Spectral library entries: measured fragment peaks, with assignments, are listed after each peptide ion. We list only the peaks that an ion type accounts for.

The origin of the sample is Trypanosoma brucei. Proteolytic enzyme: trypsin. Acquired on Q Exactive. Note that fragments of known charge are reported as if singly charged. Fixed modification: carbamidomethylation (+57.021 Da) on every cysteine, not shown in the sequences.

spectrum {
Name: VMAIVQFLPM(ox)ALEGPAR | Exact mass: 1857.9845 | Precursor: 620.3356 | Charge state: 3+
m/e, Relative, annotation
101.072, 5, Q immonium
102.056, 4, E immonium
120.081, 34, F immonium
157.134, 6, internal AI-CO
175.120, 13, y1
185.129, 9, internal AI
203.086, 2, internal MA
203.122, 24, a2
228.135, 12, internal VQ
231.116, 22, b2
245.096, 16, internal PM(ox)
276.135, 3, internal QF
284.199, 3, internal AIV
302.154, 23, b3
316.134, 8, internal PM(ox)A
316.169, 4, internal MAI
341.220, 4, internal IVQ
343.208, 3, y3
375.202, 9, internal VQF
387.243, 5, a4
389.219, 4, internal QFL
400.230, 44, y4
415.238, 10, b4
514.306, 4, b5
529.274, 23, y5
642.360, 22, b6
713.395, 29, y7
789.438, 6, b7
796.427, 6, y8-CH4SO
860.427, 6, y8
893.486, 78, y9-CH4SO
902.508, 3, b8
957.485, 100, y9
1153.645, 3, b11-CH4SO
1217.629, 3, b11
}
Match probability: 0.99